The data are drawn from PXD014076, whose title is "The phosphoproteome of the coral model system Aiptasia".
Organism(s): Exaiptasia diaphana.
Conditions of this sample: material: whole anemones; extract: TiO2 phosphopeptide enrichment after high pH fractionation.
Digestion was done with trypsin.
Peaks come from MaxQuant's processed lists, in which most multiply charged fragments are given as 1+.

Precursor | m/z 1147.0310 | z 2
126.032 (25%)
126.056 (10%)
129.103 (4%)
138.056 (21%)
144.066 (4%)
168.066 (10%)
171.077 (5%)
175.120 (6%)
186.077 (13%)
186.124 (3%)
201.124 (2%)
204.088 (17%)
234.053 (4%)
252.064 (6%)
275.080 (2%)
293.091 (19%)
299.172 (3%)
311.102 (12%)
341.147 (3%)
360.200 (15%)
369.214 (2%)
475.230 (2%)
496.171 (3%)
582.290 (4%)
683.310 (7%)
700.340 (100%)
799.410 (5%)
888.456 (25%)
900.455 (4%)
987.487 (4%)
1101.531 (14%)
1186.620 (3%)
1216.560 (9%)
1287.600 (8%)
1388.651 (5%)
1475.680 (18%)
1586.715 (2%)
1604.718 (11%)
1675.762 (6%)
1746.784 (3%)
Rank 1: TVGSTTAAESTADNSTVPQDANR
Estimated probability: 0.99
Mods: none
Molecular formula: C90H149N29O41
Monoisotopic mass: 2292.0466 Da
Precursor error: +0.4 ppm
Intensity explained: 54%
Bond coverage: 16 of 22
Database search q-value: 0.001
Neutral mass: 2292.047 Da
Annotation:
ion	m/z
y1	175.120
b2	201.124
PQD internal	341.147
y3	360.200
y4	475.230
y6-17	683.310
y6	700.340
y7	799.410
y8	900.455
y9	987.487
y10	1101.531
y11	1216.560
y12	1287.600
y13	1388.651
y14	1475.680
y15-18	1586.715
y15	1604.718
y16	1675.762
y17	1746.784